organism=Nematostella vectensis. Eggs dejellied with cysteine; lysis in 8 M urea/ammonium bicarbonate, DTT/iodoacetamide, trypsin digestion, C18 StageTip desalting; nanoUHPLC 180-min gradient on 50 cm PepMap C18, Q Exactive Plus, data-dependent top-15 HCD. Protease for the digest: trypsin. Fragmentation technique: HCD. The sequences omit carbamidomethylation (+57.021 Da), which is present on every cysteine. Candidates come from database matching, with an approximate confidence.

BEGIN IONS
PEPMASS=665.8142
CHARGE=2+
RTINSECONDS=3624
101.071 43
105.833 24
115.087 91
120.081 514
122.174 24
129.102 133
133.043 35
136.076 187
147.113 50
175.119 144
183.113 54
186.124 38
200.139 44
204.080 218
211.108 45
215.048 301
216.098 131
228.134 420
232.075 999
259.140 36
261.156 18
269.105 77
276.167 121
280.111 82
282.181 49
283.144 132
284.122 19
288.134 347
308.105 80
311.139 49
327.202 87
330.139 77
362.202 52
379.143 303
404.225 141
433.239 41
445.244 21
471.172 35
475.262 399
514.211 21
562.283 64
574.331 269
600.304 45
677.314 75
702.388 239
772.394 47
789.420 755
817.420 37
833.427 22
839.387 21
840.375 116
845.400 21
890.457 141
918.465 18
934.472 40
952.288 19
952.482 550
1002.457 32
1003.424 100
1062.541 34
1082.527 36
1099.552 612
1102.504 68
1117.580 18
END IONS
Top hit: ACFYSQVAQTR
ID confidence: very strong, 99%
Modified residues: only the fixed ones | Elemental formula: C57H87N17O18S | Calculated mass: 1329.6136 Da | Precursor error: +0.2 ppm | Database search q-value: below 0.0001 | Protein: Enoyl-CoA hydratase domain-containing protein 3, mitochondrial (NEMVEDRAFT_v1g174800, A7SVJ4) | Residues: 241-251 | Taxon: Nematostella vectensis | Precursor neutral mass: 1329.614 Da | Order taken from the database: A1-C2
Fragment assignments: {"y1": 175.119, "y2": 276.167, "y3": 404.225, "y4": 475.262, "y5": 574.331, "y6": 702.388, "y7": 789.420, "y8": 952.482, "y9": 1099.552, "b2": 232.075, "b3": 379.143, "y2-NH3": 259.140, "y7-NH3": 772.394, "y8-H2O": 934.472, "y9-NH3": 1082.527, "a2": 204.080, "int(QV-CO)": 200.139, "int(SQ)": 216.098, "int(QV)": 228.134, "int(CF-CO)": 280.111, "int(FY-CO)": 283.144, "int(CF)": 308.105, "int(FY)": 311.139, "int(CFY)": 471.172, "imm(Q)": 101.071, "imm(F)": 120.081, "imm(C(cam))": 133.043, "imm(Y)": 136.076}